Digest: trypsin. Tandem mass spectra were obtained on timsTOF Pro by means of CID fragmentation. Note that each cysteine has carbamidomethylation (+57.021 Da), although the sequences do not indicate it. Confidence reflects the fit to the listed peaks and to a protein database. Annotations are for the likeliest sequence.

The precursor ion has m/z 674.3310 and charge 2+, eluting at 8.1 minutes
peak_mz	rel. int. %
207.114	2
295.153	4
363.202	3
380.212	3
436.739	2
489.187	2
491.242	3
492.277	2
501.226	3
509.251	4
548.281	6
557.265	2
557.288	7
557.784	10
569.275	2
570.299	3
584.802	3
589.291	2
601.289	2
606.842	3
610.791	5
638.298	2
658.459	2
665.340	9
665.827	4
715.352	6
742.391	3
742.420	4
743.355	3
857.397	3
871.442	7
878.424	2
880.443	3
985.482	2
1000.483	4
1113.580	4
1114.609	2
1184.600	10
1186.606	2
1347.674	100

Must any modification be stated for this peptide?
No modifications to list.

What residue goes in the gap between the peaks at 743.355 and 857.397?
A gap of 114.042 fits asparagine (N), residue mass 114.043.

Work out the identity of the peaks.
y6 = 742.391, y7 +E = 871.442, y8 +E = 1000.483, y9 +I = 1113.580, y9(2+) = 557.288, y10 +A = 1184.600, b6 = 743.355, b7 +N = 857.397, b8 +K = 985.482, b10(2+) +ES = 601.289, y9-H2O(2+) = 548.281, a2 = 207.114, a6 = 715.352, prec-H2O(2+) = 665.340, prec-NH3(2+) = 665.827, prec = 1347.674

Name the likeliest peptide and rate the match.
  YAIEEHNKESK (confidence 0.99)

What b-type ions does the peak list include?
b6, b7, b8 and b10.